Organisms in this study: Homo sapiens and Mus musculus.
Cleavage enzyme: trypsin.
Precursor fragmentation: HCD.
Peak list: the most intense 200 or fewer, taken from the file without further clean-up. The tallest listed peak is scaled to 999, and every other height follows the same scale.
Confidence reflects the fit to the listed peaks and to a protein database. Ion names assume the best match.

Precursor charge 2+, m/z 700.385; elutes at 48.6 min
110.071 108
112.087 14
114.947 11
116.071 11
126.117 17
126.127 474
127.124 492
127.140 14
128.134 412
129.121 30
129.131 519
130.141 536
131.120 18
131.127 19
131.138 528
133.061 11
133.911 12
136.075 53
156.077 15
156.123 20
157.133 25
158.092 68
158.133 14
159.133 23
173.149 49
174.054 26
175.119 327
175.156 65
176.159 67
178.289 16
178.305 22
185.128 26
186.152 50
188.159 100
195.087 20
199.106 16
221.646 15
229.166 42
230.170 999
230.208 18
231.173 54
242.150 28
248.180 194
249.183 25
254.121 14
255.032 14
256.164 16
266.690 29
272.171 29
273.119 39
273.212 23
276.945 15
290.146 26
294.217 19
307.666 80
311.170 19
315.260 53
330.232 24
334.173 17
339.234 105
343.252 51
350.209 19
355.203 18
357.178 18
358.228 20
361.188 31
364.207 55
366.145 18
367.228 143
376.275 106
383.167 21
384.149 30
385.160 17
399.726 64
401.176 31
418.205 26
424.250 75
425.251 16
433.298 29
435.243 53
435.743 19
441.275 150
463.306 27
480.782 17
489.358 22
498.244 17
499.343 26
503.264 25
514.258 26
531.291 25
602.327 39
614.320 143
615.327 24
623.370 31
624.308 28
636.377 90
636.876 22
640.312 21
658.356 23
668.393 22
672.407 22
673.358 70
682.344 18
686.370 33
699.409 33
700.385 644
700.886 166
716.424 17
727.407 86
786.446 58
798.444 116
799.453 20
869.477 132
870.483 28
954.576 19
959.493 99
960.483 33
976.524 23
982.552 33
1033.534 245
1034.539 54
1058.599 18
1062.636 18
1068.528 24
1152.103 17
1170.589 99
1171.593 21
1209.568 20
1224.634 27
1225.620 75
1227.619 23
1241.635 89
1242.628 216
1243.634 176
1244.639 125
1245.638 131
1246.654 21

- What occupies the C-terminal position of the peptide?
  Residue: arginine (R).

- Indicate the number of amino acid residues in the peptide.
  Length: 10 residues.

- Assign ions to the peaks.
  230.170 -> intact tag; 700.385 -> p++; 130.141 -> tag reporter; 131.138 -> tag reporter; 129.131 -> tag reporter; 127.124 -> tag reporter; 126.127 -> tag reporter; 128.134 -> tag reporter; 175.119 -> y1; 1033.534 -> y9; 700.886 -> p++ isotope; 367.228 -> b1; 614.320 -> b3; 869.477 -> b6; 798.444 -> b5; 110.071 -> imm(H); 339.234 -> a1; 959.493 -> y8-NH3; 727.407 -> b4; 424.250 -> b2; 673.358 -> y6; 158.092 -> y1-NH3; 399.726 -> b5++; 786.446 -> y7; 1034.539 -> y9 isotope; 231.173 -> intact tag isotope; 435.243 -> b6++; 273.119 -> y2-NH3; 602.327 -> y5; 982.552 -> b7; 699.409 -> a4; 401.176 -> y3-NH3; 361.188 -> internal-GW[Trp->Kynurenin]L; 870.483 -> b6 isotope; 418.205 -> y3; 514.258 -> y4-NH3; 290.146 -> y2; 531.291 -> y4; 615.327 -> b3 isotope; 976.524 -> y8; 799.453 -> b5 isotope; 954.576 -> a7; 435.743 -> b6++ isotope; 357.178 -> internal-LQD; 126.117 -> tag reporter; 256.164 -> internal-LAA; 425.251 -> b2 isotope; 127.140 -> tag reporter; 112.087 -> imm(R-NH3)

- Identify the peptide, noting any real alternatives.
  [TMT6plex]-HGW[Trp->Kynurenin]LAALQDR
Probability: 0.90

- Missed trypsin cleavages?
  None were missed.

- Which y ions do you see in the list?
  y1, y2, y3, y4, y5, y6, y7, y8 and y9.